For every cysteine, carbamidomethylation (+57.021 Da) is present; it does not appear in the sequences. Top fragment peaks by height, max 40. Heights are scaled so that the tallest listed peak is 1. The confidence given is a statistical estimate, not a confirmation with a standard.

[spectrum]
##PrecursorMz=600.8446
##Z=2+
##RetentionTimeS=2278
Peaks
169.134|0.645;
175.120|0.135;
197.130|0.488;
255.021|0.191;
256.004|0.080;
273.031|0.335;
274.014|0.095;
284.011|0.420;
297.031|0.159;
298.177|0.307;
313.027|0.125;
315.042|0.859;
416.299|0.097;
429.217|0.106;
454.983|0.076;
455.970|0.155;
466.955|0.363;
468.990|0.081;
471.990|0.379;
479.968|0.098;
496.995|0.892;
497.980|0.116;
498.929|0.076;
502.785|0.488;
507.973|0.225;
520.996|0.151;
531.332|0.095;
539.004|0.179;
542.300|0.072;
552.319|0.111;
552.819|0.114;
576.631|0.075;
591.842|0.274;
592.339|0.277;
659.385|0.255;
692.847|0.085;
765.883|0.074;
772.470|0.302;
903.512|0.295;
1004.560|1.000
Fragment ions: 175.120 y1 +R; 416.299 y3 +IK; 531.332 y4 +D; 659.385 y5 +Q; 772.470 y6 +L; 903.512 y7 +M; 1004.560 y8 +T; 502.785 y8++; 552.319 y9++ +V; 197.130 b2 +PV; 298.177 b3 +T; 429.217 b4 +M; 542.300 b5 +L; 169.134 a2; 591.842 parent-H2O++; 552.819 y9++ isotope; 592.339 parent-H2O++ isotope
Proposed peptide: PVTMLQDIKR (99%)
Modifications: none | Formula: C52H93N15O15S | Theoretical neutral mass: 1199.6696 Da | Matched intensity: 49% | Bonds covered: 8 of 9 | Observed mass: 1199.675 Da | Residues whose order the peaks leave open: I8-K9

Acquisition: Sample origin: Homo sapiens. Fragmented using HCD.